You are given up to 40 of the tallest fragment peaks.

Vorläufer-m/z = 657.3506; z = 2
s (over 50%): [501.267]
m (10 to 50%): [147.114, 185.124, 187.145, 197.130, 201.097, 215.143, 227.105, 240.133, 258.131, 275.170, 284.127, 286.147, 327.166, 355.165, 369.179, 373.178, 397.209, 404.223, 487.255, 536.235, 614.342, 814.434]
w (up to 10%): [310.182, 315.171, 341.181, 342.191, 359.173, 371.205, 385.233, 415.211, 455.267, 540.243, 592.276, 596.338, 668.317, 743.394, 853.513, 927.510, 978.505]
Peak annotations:
- 501.267: y5
- 275.170: y3
- 814.434: y8
- 369.179: b4-H2O
- 614.342: y6
- 147.114: y1
- 397.209: LPEG internal
- 743.394: y7
- 596.338: y6-H2O
- 927.510: y9
First choice: DGLTLAELPEGAK, 0.99
Formula: C57H96N14O21
Calculated monoisotopic mass: 1312.6874 Da
Error: -0.6 ppm
Explained intensity: 40%
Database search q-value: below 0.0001
Protein match: Porphobilinogen deaminase (hemC, Q8NT90)
Measured neutral mass: 1312.687 Da

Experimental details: The biological source of the sample is Corynebacterium glutamicum ATCC 13032. Experimental condition: strain: ATCC 13032; genotype: wild type; material: cells; medium: glucose minimal medium; time: late exponential phase; treatment: regular iron; dose: 36 µM iron. Protease: trypsin. Acquisition instrument: TripleTOF 6600.